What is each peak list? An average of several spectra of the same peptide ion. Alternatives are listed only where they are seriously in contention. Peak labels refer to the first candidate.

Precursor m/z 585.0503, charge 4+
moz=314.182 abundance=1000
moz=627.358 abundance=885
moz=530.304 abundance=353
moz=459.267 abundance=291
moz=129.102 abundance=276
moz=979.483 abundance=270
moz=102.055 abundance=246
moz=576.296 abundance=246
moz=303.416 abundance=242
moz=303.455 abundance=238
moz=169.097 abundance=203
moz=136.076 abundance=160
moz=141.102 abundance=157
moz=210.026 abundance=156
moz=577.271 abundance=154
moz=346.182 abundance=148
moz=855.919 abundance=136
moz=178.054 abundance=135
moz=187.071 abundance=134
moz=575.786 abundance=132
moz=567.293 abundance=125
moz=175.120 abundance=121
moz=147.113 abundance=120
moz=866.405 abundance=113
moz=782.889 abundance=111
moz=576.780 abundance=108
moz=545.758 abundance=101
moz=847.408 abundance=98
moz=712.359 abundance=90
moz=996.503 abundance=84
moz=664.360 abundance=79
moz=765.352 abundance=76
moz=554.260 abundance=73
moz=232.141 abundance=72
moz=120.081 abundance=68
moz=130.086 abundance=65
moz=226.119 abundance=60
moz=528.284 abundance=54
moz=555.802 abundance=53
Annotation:
m/z 175.120: y1
m/z 232.141: y2
m/z 346.182: y3
m/z 459.267: y4
m/z 530.304: y5
m/z 627.358: y6
m/z 314.182: y6^2
m/z 577.271: b4
m/z 765.352: b6
m/z 866.405: b7
m/z 979.483: b8
m/z 712.359: b12^2
m/z 855.919: b15^2
m/z 996.503: b18^2
m/z 782.889: b14-NH3^2
m/z 847.408: b15-NH3^2
m/z 141.102: internal PA-CO
m/z 169.097: internal PA
m/z 187.071: internal GE
m/z 102.055: imm. E
m/z 136.076: imm. Y
Best hit: RQYETSTLKTTNTGEPAINGR (prob. 0.99)
Formula: C97H161N31O36
Monoisotopic mass: 2336.1721 Da
Share of listed intensity explained: 68%

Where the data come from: Sample: Escherichia coli. Which fragmentation method? HCD.